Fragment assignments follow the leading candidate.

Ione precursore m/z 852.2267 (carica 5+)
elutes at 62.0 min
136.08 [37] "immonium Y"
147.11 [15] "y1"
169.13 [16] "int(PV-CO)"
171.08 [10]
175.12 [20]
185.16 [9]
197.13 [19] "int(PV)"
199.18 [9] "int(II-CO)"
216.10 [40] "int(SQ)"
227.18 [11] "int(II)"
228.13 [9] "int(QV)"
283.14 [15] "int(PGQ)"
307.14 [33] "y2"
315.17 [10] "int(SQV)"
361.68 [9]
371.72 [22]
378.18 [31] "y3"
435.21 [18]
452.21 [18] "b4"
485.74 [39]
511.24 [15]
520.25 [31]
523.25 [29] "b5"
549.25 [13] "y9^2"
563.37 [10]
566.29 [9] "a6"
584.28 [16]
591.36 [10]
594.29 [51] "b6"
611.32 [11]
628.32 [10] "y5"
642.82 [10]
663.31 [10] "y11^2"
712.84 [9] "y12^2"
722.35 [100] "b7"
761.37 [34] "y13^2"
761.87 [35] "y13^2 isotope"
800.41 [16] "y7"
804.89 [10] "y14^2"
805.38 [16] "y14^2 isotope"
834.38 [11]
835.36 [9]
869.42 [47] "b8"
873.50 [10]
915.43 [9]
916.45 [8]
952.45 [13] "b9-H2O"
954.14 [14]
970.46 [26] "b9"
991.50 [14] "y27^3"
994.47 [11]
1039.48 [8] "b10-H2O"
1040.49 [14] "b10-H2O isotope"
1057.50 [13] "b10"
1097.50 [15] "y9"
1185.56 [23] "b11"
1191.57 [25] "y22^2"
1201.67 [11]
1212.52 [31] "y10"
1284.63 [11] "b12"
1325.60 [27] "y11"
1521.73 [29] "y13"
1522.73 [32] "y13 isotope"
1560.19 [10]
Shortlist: {"PPQEAAQFTSQVIILNHPGQISAGYSPVIDC(cam)HTAHIAC(cam)K at M+1": "90%"}
Calculated mass: 4255.0943 Da
Protein: Elongation factor 1-alpha 2 (EEF1A2, Q05639)
Position in protein: 333-371
Precursor neutral mass: 4256.097 Da (M+1 peak)
Residues whose order the peaks leave open: P1-E4, I13-H17, P18-Y25, C31-H32, T33-A34, H35-I36

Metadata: Sample origin: Homo sapiens. Sample details: clinical group: histologically normal; time: fetal; material: heart; extract: SDS-PAGE gel protein fractionation; method: gel fractionation, LTQ Orbitrap Velos; fraction: 16. Fragmented by HCD.